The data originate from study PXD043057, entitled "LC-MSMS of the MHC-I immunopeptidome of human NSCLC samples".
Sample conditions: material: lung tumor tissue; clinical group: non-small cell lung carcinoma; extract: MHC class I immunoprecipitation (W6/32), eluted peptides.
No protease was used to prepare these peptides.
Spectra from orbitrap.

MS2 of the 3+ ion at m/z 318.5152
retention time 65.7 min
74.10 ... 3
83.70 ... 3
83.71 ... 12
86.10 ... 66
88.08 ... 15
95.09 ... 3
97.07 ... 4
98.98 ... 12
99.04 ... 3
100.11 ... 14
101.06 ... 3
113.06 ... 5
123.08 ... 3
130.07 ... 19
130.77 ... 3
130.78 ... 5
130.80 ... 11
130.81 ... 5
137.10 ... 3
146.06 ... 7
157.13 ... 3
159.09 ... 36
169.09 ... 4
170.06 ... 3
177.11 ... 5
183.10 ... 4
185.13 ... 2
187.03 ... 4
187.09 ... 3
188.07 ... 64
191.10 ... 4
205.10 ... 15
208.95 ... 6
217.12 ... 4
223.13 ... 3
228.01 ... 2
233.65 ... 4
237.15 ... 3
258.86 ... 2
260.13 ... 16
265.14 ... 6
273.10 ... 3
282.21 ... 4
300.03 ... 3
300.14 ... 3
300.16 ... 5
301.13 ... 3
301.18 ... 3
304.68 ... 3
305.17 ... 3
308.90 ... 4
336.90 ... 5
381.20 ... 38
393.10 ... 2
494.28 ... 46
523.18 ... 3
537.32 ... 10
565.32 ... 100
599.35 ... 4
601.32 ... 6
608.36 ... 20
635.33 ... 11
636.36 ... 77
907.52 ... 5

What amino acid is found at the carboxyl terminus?
W, that is, tryptophan.

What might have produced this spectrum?
1. RSHLAALW - 99%

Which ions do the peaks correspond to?
y(1) 205.10, b(3) 381.20, b(3) 2+ 191.10, b(4) 494.28, b(5) 565.32, b(6) 636.36, y(1)-H2O 187.09, a(5) 537.32, a(6) 608.36, internal LA-CO 157.13, internal LA 185.13, immonium L/I 86.10, immonium W 159.09

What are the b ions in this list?
b3, b4, b5 and b6.

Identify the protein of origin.
Basigin (BSG, P35613), residues 319 to 326.